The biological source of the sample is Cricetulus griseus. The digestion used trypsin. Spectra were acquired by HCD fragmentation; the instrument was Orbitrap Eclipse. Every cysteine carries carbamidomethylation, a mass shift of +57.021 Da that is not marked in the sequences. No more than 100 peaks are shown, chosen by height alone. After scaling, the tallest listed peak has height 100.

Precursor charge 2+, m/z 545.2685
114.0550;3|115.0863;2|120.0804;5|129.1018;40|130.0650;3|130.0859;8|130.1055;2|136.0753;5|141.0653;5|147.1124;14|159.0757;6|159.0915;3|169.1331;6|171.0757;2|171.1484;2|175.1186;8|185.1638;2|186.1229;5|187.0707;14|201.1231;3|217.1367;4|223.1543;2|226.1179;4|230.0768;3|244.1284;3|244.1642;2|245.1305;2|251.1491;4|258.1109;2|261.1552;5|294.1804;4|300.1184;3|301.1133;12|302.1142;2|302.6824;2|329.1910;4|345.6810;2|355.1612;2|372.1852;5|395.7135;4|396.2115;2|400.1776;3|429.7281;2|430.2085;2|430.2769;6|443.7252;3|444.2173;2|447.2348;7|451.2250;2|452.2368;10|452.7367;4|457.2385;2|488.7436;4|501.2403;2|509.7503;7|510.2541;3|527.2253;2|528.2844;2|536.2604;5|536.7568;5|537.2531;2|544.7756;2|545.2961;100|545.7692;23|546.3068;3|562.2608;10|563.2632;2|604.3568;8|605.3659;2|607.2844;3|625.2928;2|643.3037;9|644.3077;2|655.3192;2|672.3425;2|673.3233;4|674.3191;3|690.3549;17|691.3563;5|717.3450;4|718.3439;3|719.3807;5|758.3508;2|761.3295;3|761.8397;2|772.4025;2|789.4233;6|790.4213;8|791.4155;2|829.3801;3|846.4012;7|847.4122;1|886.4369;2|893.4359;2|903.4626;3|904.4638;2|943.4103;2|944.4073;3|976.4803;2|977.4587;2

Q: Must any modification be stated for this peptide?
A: Yes. To report: acetylation on the N-terminus.

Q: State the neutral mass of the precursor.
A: Mass (neutral) 1088.522 Da, computed as (m/z − 1.00728) × 2.

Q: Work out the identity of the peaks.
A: 175.12 is y1, 604.36 is y5, 302.68 is y5 2+, 719.38 is y6, 790.42 is y7, 395.71 is y7 2+, 976.48 is y9, 488.74 is y9 2+, 114.06 is b1, 171.08 is b2, 300.12 is b3, 772.40 is y7-H2O, 451.23 is y8-H2O 2+, 536.26 is parent-H2O 2+, 536.76 is parent-NH3 2+, 120.08 is F immonium, 396.21 is y7 2+ 13C, 605.37 is y5 13C

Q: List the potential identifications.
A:
#1 (+42.01)-AGEADGPFKR 99%

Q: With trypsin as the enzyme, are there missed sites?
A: 1 left uncut: after K9.